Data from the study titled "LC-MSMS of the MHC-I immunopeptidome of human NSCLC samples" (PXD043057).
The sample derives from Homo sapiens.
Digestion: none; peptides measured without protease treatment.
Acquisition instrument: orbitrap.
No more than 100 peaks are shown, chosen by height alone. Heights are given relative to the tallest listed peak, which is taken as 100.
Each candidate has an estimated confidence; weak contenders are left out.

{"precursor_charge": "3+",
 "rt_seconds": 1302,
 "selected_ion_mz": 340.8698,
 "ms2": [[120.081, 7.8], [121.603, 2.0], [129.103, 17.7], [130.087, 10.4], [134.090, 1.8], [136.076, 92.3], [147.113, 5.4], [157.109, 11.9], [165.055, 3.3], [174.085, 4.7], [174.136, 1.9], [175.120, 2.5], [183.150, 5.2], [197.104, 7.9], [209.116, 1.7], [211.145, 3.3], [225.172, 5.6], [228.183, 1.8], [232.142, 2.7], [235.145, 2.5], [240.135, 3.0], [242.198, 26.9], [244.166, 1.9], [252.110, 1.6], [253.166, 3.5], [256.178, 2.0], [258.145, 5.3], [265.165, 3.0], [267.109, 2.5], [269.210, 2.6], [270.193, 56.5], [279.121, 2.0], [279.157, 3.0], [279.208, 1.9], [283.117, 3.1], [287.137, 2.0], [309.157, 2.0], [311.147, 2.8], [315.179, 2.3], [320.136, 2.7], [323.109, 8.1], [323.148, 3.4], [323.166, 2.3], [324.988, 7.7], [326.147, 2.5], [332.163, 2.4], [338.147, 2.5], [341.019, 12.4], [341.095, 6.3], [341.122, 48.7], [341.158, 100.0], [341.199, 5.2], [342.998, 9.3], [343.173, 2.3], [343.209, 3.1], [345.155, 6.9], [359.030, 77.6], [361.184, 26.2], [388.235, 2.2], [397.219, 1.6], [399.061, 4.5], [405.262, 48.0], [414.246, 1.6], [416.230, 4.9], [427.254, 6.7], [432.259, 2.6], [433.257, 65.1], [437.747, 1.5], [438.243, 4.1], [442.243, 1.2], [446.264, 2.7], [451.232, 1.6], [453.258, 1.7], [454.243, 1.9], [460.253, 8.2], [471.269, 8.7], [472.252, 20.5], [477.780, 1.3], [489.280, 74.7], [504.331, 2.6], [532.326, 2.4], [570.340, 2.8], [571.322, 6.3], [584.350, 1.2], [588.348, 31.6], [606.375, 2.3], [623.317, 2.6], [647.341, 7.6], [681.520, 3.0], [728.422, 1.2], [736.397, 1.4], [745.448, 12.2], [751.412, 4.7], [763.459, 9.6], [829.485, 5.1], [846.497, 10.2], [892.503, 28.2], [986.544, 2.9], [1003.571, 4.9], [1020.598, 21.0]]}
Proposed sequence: RLYVGREK
Estimated probability: 99%
Modified residues: none
Formula: C45H77N15O12
Share of listed intensity explained: 49%
Bond coverage: 6 of 7
Protein: Melanoma inhibitory activity protein 2 (MIA2, Q96PC5)
Position in protein: 677-684
Organism: Homo sapiens
What each peak is: imm Y (136.08), y4 (489.28), b3 (433.26), b2 (270.19), a3 (405.26), y5 (588.35), a2 (242.20), prec (1020.60), y4-NH3 (472.25), y1-H2O (129.10), b6 (745.45), y1-NH3 (130.09), y4-H2O (471.27), y5-NH3 (571.32), y1 (147.11), y2-H2O (258.15), b3-NH3 (416.23), y6 (751.41), b2-NH3 (253.17), y5-H2O (570.34), y3 (432.26), a4 (504.33), b4 (532.33), int(GRE) (343.17), y3-H2O (414.25), b7++ (437.75), b6-NH3 (728.42), int(VGRE) (442.24)